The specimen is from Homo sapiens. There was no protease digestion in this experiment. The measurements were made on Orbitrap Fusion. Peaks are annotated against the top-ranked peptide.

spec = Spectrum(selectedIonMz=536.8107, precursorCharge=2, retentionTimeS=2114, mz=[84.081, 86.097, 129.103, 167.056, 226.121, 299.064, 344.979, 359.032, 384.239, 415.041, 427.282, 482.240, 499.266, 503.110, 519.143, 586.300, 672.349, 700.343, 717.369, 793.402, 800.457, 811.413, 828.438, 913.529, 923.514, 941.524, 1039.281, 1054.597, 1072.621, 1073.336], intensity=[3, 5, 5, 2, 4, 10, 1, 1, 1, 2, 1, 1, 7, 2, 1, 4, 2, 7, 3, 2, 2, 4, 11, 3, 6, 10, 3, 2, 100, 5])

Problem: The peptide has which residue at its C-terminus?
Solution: It is leucine or isoleucine (L/I).

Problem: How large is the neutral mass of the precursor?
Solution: Neutral mass = 2 × (m/z − 1.00728) = 1071.607 Da.

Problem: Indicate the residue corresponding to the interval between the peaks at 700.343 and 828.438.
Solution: The separation is 128.095, consistent with lysine (K) at residue mass 128.095.

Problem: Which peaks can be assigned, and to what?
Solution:
m/z 84.081: imm. K-NH3
m/z 86.097: imm. L/I
m/z 384.239: b3
m/z 482.240: b4-NH3
m/z 499.266: b4
m/z 586.300: b5
m/z 672.349: a6
m/z 700.343: b6
m/z 811.413: b7-NH3
m/z 828.438: b7
m/z 913.529: a8
m/z 923.514: b8-H2O
m/z 941.524: b8
m/z 1072.621: precursor

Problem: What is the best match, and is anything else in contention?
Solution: RLNDSNKIL
Probability: 99%

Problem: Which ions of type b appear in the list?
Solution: b3, b4, b5, b6, b7 and b8.